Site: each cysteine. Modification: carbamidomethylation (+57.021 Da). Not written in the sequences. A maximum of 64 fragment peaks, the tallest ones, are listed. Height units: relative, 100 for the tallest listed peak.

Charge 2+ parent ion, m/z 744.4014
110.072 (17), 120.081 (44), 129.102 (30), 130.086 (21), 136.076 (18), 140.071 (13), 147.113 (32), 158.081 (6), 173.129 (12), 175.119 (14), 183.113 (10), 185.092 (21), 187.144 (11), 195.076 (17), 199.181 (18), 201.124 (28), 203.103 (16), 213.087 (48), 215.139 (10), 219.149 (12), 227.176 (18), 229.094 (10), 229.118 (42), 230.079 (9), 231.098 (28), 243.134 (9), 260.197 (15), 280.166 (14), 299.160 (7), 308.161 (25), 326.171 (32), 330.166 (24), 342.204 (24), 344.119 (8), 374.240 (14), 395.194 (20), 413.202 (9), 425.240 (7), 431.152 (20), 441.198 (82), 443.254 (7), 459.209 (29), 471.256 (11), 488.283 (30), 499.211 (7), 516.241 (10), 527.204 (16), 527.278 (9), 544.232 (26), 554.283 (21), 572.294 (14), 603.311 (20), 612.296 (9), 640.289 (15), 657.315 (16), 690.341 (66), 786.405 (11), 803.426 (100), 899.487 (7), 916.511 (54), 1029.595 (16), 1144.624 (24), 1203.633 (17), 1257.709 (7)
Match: ETLDLILSDNNIK [0.99]
Modifications: none
Chemical formula: C64H110N16O24
Explained intensity: 72%
Order not fixed by the main ion series: E1-T2
Fragment annotation: 129.102: y1-H2O+, 130.086: y1-NH3+, 147.113: y1+, 173.129: internal LS-CO, 183.113: internal LS-H2O, 187.144: internal TL-CO, 199.181: internal LI-CO, 201.124: internal LS, 203.103: a2+, 213.087: b2-H2O+, 215.139: internal TL, 227.176: internal LI, 229.094: internal NN, 229.118: internal LD, 230.079: internal DN, 231.098: b2+, 260.197: y2+, 326.171: b3-H2O+, 330.166: internal TLD, 342.204: internal LDL, 344.119: internal DNN, 374.240: y3+, 431.152: internal SDNN, 441.198: b4-H2O+, 443.254: internal TLDL, 459.209: b4+, 471.256: y4-NH3+, 488.283: y4+, 554.283: b5-H2O+, 572.294: b5+, 603.311: y5+, 690.341: y6+, 786.405: y7-NH3+, 803.426: y7+, 899.487: y8-NH3+, 916.511: y8+, 1029.595: y9+, 1144.624: y10+, 1257.709: y11+

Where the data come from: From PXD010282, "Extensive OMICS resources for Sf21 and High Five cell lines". Organisms in this study: Spodoptera frugiperda and Trichoplusia ni. Sample conditions: strain: Sf21; material: cells; extract: tryptic peptides, high pH reversed-phase prefractionated; method: MaxQuant Andromeda peak list, HCD FTMS. The protease here was trypsin. Peaks come from MaxQuant's processed lists, in which most multiply charged fragments are given as 1+.